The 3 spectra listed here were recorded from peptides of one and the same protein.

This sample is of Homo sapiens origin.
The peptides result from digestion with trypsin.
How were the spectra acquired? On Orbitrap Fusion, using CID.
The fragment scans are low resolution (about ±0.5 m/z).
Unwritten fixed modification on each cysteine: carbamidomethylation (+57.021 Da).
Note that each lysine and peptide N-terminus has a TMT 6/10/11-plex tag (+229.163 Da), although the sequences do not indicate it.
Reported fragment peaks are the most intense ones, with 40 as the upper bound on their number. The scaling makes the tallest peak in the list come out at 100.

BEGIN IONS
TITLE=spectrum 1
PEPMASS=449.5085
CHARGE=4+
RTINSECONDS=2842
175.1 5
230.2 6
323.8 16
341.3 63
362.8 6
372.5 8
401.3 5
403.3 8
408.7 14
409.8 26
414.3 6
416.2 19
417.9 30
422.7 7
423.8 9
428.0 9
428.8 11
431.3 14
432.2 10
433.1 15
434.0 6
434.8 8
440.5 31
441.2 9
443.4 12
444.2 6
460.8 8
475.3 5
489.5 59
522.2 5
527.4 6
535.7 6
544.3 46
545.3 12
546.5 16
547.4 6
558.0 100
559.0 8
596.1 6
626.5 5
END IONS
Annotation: 175.1 is y1 +R, 416.2 is y3 +LQ, 544.3 is y4 +Q, 341.3 is y5(2+) +H, 409.8 is y6(2+) +H, 489.5 is b4(2+), 558.0 is b5(2+) +H, 372.5 is b5(3+), 626.5 is b6(2+) +H, 527.4 is y4-NH3, 545.3 is y4 iso1
First choice: NFKEHHQLQR [98%]

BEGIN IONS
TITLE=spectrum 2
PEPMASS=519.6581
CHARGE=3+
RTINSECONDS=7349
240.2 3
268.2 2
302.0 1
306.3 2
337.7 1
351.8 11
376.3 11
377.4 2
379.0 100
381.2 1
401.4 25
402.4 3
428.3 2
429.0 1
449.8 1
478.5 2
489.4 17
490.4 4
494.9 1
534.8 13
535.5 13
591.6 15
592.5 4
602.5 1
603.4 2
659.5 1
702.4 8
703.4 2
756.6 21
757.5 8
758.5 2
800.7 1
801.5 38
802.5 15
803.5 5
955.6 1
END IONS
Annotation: 376.3 is y1 +K, 489.4 is y2 +I, 756.6 is y5 +PGI, 379.0 is y5(2+), 428.3 is y6(2+) +V, 603.4 is b3 +VNC, 702.4 is b4 +V, 351.8 is b4(2+), 801.5 is b5 +V, 401.4 is b5(2+), 955.6 is b7 +PG, 534.8 is b8(2+) +I, 591.6 is b9(2+) +I, 377.4 is y1 iso1, 490.4 is y2 iso1, 703.4 is b4 iso1, 757.5 is y5 iso1, 802.5 is b5 iso1
First choice: VNCVVPGIIK [99%]

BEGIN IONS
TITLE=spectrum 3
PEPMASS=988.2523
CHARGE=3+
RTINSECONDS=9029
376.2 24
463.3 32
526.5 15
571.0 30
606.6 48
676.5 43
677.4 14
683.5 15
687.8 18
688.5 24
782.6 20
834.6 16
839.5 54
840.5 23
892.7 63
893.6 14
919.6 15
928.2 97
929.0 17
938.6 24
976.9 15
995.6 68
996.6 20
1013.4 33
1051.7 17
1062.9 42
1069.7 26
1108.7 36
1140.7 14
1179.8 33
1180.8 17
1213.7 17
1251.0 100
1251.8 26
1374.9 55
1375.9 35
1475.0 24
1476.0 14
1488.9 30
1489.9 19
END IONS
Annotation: 376.2 is y1 +K, 463.3 is y2 +S, 676.5 is y4 +NV, 839.5 is y5 +Y, 938.6 is y6 +V, 995.6 is y7 +G, 1108.7 is y8 +L, 1179.8 is y9 +A, 1475.0 is y12 +PVV, 683.5 is b5, 782.6 is b6 +V, 1069.7 is b9 +SSI, 571.0 is b10(2+) +A, 606.6 is b11(2+) +A, 1374.9 is b12 +Y, 687.8 is b12(2+), 1488.9 is b13 +N, 892.7 is b16(2+) +PVV, 928.2 is b17(2+) +A, 1013.4 is b19(2+) +LG, 1062.9 is b20(2+) +V, 1251.0 is b23(2+) +YNV, 1051.7 is b9-H2O, 1140.7 is y20(2+) or b10, 677.4 is y4 iso1, 840.5 is y5 iso1, 996.6 is y7 iso1, 1180.8 is y9 iso1, 1375.9 is b12 iso1, 1476.0 is y12 iso1, 1489.9 is b13 iso1
First choice: GAVILVSSIAAYNPVVALGVYNVSK [98%]

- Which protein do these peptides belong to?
  Dehydrogenase/reductase SDR family member 2, mitochondrial (DHRS2, Q13268).

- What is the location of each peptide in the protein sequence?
  GAVILVSSIAAYNPVVALGVYNVSK (165-189), VNCVVPGIIK (210-219), NFKEHHQLQR (235-244).

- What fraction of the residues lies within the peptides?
  Coverage = 45/280 residues = 16%.